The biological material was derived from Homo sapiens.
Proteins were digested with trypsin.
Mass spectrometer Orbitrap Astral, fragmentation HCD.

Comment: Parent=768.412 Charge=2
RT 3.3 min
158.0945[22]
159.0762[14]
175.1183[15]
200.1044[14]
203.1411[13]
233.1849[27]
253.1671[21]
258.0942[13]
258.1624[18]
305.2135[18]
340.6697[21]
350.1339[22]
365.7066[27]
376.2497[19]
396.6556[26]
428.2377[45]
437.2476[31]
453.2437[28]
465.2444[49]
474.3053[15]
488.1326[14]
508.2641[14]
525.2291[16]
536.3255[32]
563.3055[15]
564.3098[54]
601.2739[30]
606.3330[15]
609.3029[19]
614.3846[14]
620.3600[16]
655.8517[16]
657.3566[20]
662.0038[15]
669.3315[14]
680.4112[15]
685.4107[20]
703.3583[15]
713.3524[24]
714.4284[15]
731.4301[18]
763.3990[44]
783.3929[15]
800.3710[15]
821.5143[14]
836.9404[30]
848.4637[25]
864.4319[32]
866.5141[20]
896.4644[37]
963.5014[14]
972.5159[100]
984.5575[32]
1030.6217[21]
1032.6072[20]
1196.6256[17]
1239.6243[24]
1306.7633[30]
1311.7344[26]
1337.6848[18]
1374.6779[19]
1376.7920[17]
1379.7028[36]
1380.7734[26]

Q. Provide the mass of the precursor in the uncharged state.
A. It comes to 1534.809 Da, via (m/z − 1.00728) × 2.

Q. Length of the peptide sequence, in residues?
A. 7 residues.

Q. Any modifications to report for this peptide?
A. Yes. Modification(s): a TMTpro tag on the N-terminus, carbamidomethylation on C1, carbamidomethylation on C4 and a TMTpro tag on K7.

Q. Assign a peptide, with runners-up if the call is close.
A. [+304.2071]-C[+57.0215]VPC[+57.0215]TYK[+304.2071]
Estimated probability: 0.85

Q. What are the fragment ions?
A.
305.2135: intact tag
437.2476: a1
465.2444: b1
536.3255: a2
564.3098: b2
614.3846: y2
972.5159: y5

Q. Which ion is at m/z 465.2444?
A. The peak at m/z 465.2444 is assigned to b1, which represents the first residue (C), charge 1+.

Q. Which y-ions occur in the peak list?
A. y2 and y5.

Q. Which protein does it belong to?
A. 1-acylglycerol-3-phosphate O-acyltransferase ABHD5 (ABHD5, Q8WTS1), residues 45 to 51.

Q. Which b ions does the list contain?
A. b1 and b2.